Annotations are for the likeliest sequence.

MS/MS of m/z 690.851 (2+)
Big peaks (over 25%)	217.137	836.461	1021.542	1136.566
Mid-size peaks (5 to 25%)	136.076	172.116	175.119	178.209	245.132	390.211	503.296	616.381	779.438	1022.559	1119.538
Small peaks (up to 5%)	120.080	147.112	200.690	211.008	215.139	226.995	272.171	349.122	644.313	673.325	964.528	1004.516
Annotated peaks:
mz,ion
175.119,y1+ +R
390.211,y3+ +TN
503.296,y4+ +I
616.381,y5+ +L
779.438,y6+ +Y
836.461,y7+ +G
964.528,y8+ +Q
1021.542,y9+ +G
1136.566,y10+ +D
245.132,b2+ +MI
1004.516,y9-NH3+
1119.538,y10-NH3+
217.137,a2+
215.139,int(IT)
136.076,imm(Y)
Top hit: MIDGQGYLITNR (99%)
Elemental formula: C59H97N17O19S; Monoisotopic mass: 1379.6867 Da; Observed mass: 1379.687 Da; Peptide ends: one end was not made by the enzyme; Residues whose order the peaks leave open: M1-I2, T10-N11

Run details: Species listed for the study: Spodoptera frugiperda and Trichoplusia ni. Conditions of this sample: strain: High Five; material: cells; extract: tryptic peptides, high pH reversed-phase prefractionated; method: MaxQuant Andromeda peak list, HCD FTMS. The protein sample was treated with trypsin for digestion. Fragments with a clear isotope pattern were recalculated as singly charged ions.